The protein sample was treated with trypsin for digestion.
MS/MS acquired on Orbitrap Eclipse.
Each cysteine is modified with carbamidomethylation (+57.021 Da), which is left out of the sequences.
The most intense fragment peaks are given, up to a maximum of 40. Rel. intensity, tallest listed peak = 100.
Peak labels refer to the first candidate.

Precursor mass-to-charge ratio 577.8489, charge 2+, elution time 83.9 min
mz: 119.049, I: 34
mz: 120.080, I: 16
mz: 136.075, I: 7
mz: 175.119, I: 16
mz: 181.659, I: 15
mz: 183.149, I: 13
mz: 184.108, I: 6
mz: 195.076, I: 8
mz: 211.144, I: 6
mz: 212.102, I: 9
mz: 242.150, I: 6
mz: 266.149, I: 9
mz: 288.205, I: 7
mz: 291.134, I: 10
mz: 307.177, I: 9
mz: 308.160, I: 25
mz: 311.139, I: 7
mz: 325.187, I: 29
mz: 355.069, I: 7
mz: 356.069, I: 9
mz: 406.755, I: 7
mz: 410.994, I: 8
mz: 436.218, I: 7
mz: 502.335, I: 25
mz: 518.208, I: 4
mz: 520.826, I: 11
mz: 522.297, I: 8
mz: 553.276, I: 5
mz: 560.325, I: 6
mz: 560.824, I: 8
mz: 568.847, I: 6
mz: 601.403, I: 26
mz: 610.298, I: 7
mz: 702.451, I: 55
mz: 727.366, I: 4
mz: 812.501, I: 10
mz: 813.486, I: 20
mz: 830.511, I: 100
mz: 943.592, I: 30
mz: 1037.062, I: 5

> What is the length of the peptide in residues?
A total of 10 residues.

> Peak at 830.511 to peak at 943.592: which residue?
Taking the difference yields 113.081, in agreement with leucine or isoleucine (L/I), residue mass 113.084.

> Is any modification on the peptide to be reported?
No.

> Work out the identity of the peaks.
- y(7), 830.51
- y(6), 702.45
- y(8), 943.59
- b(3), 325.19
- y(5), 601.40
- y(4), 502.34
- b(3)-NH3, 308.16
- y(7)-NH3, 813.49
- y(1), 175.12
- internal-PI-CO, 183.15
- y(9)^2+, 520.83
- y(7)-H2O, 812.50
- b(2), 212.10
- b(3)-H2O, 307.18
- b(2)-NH3, 195.08
- y(2), 288.21
- b(4)-NH3, 436.22
- y(7)-H2O^2+, 406.76
- p-H2O^2+, 568.85
- internal-IQ, 242.15
- a(2), 184.11
- internal-PI, 211.14

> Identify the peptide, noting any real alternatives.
{"NPIQTVTLLR": 0.99}